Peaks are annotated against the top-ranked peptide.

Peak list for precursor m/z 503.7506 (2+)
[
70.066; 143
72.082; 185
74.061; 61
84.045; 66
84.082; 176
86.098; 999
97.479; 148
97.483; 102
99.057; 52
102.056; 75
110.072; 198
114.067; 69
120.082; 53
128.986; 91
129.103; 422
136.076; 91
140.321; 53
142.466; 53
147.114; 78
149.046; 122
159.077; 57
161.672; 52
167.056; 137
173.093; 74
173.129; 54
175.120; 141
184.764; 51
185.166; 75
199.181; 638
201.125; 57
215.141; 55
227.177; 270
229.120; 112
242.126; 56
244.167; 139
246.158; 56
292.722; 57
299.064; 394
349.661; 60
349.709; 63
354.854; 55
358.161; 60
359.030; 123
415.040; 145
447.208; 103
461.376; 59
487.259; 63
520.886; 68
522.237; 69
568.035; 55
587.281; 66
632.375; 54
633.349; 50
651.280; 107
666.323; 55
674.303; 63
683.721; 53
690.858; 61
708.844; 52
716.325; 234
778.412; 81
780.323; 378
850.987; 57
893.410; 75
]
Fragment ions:
E-H2O immonium 84.045
L/I immonium 86.098
E immonium 102.056
y1 175.120
a2 199.181
b2 227.177
y2 246.158
y7++ 447.208
y4 522.237
y5-CH4SO 587.281
y5 651.280
y6-CH4SO 716.325
y6 780.323
y7 893.410
Suggested sequence: LLEEM[Oxidation]EAR (confident, 98%)
Formula: C41H71N11O16S; Theoretical neutral mass: 1005.4801 Da; Error: +6.5 ppm; Share of listed intensity explained: 41%; Cleavages seen: 6 of 7; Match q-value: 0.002; Precursor neutral mass: 1005.487 Da; Order not shown by the fragments: M5-E6

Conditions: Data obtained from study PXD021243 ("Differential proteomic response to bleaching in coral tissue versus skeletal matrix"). Conditions of this sample: organism: Montipora capitata; material: skeletal matrix; treatment: non-bleached. The enzyme used for digestion was trypsin. The spectra come from Q Exactive, and fragmentation was by HCD.